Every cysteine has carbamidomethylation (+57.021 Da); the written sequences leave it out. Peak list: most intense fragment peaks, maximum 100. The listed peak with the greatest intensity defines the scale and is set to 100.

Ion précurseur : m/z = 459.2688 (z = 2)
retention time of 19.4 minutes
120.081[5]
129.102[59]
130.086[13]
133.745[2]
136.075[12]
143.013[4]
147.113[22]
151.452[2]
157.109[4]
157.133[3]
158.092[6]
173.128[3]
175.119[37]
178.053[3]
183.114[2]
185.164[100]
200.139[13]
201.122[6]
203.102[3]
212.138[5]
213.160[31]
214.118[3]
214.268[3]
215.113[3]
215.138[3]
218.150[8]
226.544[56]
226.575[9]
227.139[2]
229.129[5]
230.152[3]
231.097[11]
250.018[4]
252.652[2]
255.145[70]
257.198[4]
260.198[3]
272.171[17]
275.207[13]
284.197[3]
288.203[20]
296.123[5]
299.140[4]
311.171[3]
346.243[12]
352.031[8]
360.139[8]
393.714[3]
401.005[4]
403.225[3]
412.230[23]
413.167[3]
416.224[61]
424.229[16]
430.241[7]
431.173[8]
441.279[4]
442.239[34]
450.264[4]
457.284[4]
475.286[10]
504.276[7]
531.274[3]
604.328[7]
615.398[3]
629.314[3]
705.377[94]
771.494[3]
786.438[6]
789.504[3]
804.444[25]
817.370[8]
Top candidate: IVTEEAKK
Assignment confidence: 0.99
Chemical formula: C40H72N10O14 | Calculated mass: 916.5229 Da | Matched intensity: 43% | Backbone bonds with an ion: 7 of 7 | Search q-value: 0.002 | Neutral mass: 916.523 Da | Specificity: one end was not made by the enzyme
Peak identities:
* 147.113 = y1
* 275.207 = y2
* 346.243 = y3
* 475.286 = y4
* 604.328 = y5
* 705.377 = y6
* 804.444 = y7
* 213.160 = b2
* 129.102 = y1-H2O
* 130.086 = y1-NH3
* 257.198 = y2-H2O
* 786.438 = y7-H2O
* 185.164 = a2
* 450.264 = prec-H2O²⁺
* 360.139 = int(TEE)
* 431.173 = int(TEEA)

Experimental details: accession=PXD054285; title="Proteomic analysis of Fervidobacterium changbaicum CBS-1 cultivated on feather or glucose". Species of origin: Fervidobacterium changbaicum. Recorded for this sample: strain: CBS-1; genome: CP026721. Enzyme used for proteolysis: trypsin. Instrument for these spectra: Orbitrap Exploris 480.